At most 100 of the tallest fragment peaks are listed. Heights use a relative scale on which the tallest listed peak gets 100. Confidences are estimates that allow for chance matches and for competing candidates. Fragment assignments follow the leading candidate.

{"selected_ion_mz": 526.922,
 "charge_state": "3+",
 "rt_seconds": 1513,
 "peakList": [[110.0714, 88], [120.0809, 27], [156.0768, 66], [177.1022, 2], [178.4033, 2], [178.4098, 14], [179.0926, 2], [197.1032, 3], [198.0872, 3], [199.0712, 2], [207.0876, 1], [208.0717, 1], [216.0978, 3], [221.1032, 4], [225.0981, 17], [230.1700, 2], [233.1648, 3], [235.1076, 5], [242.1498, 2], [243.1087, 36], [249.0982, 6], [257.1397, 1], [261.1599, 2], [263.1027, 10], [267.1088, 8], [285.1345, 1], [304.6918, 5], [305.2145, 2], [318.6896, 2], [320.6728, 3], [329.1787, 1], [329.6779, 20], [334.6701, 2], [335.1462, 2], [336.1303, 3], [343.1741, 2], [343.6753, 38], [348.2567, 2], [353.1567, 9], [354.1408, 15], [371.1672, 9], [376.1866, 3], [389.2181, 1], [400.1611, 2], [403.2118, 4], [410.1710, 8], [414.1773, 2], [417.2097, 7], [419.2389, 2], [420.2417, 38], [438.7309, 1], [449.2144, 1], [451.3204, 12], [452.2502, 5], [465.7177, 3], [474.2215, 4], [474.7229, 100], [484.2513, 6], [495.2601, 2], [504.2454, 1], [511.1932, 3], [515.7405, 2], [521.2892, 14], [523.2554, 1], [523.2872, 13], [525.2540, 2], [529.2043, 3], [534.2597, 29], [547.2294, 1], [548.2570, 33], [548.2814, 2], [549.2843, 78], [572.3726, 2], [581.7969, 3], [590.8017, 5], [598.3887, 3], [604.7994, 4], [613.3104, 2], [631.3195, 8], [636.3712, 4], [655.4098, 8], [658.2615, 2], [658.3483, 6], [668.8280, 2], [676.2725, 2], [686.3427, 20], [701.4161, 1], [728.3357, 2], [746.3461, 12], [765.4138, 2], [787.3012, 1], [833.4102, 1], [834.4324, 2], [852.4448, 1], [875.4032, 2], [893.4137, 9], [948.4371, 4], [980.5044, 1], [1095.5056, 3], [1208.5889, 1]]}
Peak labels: H immonium 110.0714; F immonium 120.0809; y1 156.0768; int QS-H2O 198.0872; int QS 216.0978; y2-H2O 225.0981; int FI-CO 233.1648; int FD-CO 235.1076; int IQ 242.1498; y2 243.1087; int EH-H2O 249.0982; int HF-CO 257.1397; int FI 261.1599; int FD 263.1027; int EH 267.1088; int HF 285.1345; whole tag 305.2145; b3-H2O++ 334.6701; b3++ 343.6753; y3-H2O 353.1567; y3-NH3 354.1408; y3 371.1672; int DFI 376.1866; int FIQ 389.2181; int HFD 400.1611; int FDF 410.1710; int EHF 414.1773; b4++ 417.2097; b1 420.2417; b5-H2O++ 465.7177; b5++ 474.7229; y4 484.2513; int DFIQ 504.2454; y8++ 515.7405; a2 521.2892; int FDFI 523.2554; int EHFD 529.2043; int HFDF 547.2294; b6++ 548.2570; b2 549.2843; b7++ 604.7994; y5-H2O 613.3104; y5 631.3195; a3 658.3483; b8++ 668.8280; b3 686.3427; y6-H2O 728.3357; y6 746.3461; b4 833.4102; y7-H2O 875.4032; y7 893.4137; b5 948.4371; b6 1095.5056; b7 1208.5889
First choice: [+304.2071]-DEHFDFIQSH
Posterior probability: 99%
Mods: a TMTpro tag on the N-terminus
Monoisotopic mass: 1577.7435 Da
Intensity explained: 79%
Bond coverage: 9 of 9
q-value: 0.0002
Protein: Cytoplasmic dynein 1 light intermediate chain 1 (DYNC1LI1, Q9Y6G9)
Location: 261-270
Taxon: Homo sapiens
Neutral mass: 1577.744 Da
Peptide ends: one end was not made by the enzyme

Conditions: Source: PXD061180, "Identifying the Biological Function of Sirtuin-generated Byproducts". In terms of species, the sample is from Homo sapiens. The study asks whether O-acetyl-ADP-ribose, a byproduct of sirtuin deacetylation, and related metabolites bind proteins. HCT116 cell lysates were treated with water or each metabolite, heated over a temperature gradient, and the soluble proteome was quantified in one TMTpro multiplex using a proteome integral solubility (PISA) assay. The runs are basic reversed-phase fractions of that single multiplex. Sample conditions: strain: HCT116; material: cell lysate; extract: soluble fraction after 48-58 °C heat gradient; multiplexed treatments: water control, O-acetyl-ADP-ribose, ADP-ribose, nicotinamide, NAD, AMP (1 mM each). The protein sample was treated with trypsin for digestion. Peptides were fragmented with HCD and the spectra were recorded on Orbitrap Fusion Lumos.